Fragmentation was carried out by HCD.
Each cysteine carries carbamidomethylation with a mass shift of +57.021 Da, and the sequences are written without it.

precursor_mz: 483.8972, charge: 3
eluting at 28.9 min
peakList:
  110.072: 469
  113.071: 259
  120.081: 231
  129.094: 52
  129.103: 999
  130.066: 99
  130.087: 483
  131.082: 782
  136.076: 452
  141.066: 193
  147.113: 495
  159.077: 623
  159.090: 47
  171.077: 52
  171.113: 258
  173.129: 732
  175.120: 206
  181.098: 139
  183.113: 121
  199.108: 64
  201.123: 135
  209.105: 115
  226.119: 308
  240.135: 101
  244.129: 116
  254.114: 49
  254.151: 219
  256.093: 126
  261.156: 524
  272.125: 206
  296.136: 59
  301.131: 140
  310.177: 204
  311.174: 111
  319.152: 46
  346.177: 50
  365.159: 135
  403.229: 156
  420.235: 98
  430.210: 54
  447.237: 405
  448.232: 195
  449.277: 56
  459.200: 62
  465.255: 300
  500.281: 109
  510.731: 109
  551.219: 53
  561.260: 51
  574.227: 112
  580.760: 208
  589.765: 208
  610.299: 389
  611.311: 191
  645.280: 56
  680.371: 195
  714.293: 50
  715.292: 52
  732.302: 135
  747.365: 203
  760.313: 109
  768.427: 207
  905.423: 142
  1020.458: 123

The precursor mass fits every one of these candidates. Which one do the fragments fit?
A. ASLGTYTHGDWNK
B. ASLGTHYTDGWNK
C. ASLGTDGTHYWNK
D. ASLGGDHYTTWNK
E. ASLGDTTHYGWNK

C
Ion matches (b and y): 9 for A, 9 for B, 12 for C, 7 for D and 8 for E.

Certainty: 99%
Matched peaks:
110.072,imm. H
129.103,y1-H2O
130.087,y1-NH3
131.082,y2^2
136.076,imm. Y
141.066,b2-H2O
147.113,y1
159.077,b2
159.090,imm. W
171.113,int(LG)
173.129,int(SL-CO)
183.113,int(SL-H2O)
201.123,int(SL)
244.129,y2-NH3
254.151,b3-H2O
261.156,y2
296.136,int(GTH)
301.131,int(HY)
311.174,b4-H2O
430.210,y3-NH3
447.237,y3
459.200,int(GTHY)
510.731,y8^2
561.260,y9^2
580.760,y10-H2O^2
589.765,y10^2
610.299,y4
747.365,y5
905.423,y7
1020.458,y8